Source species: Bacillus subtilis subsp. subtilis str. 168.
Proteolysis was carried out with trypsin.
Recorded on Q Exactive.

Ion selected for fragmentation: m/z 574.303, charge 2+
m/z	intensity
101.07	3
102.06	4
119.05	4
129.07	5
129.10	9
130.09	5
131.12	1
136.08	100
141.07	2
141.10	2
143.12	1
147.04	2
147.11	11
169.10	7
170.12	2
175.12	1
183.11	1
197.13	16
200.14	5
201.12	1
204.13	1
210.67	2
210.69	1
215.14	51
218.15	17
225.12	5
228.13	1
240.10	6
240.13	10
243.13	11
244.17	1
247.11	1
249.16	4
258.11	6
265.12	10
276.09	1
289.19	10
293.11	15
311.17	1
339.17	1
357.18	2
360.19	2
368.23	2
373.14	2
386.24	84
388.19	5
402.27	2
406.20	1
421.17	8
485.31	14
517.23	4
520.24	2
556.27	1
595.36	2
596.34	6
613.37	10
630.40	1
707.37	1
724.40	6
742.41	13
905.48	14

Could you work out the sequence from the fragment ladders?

With m/z 574.303 and charge 2+, the precursor has a neutral mass of 1146.591 Da.

y series | from C-terminus | start H2O + H+ (19.018):
y1 147.11: +128.09 = K
y2 218.15: +71.04 = A
y3 289.19: +71.04 = A
y4 386.24: +97.05 = P
y5 485.31: +99.07 = V
y6 613.37: +128.06 = Q
y7 742.41: +129.04 = E
y8 905.48: +163.07 = Y
Going from the last y ion to the whole peptide (MH+): 242.12 = maybe E + L/I, or K + N, or N + Q; order not shown

b ladder, read from the N-terminal end, beginning with a proton (1.007):
b2 243.13: +242.12 = maybe E + L/I, or K + N; order not shown
b3 406.20: +163.07 = Y

Reading, N- to C-terminus: (242.12 Da)YEQVPAAK (unresolved stretches are given as masses).

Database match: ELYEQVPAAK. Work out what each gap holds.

242.12: EL, 242.127 by calculation
Total: 1146.592 Da calculated, 1146.591 Da from the precursor.

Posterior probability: 0.99
Annotation:
101.07  imm. Q
102.06  a1+
129.10  y1-H2O+
130.09  y1-NH3+
136.08  imm. Y
141.10  PA-CO internal
147.11  y1+
169.10  PA internal
197.13  VP internal
200.14  y2-H2O+
201.12  y2-NH3+
215.14  a2+
218.15  y2+
225.12  b2-H2O+
228.13  QV internal
240.10  EQ-H2O internal
240.13  PAA internal
243.13  b2+
258.11  EQ internal
265.12  YE-CO internal
289.19  y3+
293.11  YE internal
339.17  EQV-H2O internal
357.18  EQV internal
368.23  y4-H2O+
386.24  y4+
388.19  b3-H2O+
406.20  b3+
421.17  YEQ internal
485.31  y5+
517.23  b4-H2O+
520.24  YEQV internal
596.34  y6-NH3+
613.37  y6+
724.40  y7-H2O+
742.41  y7+
905.48  y8+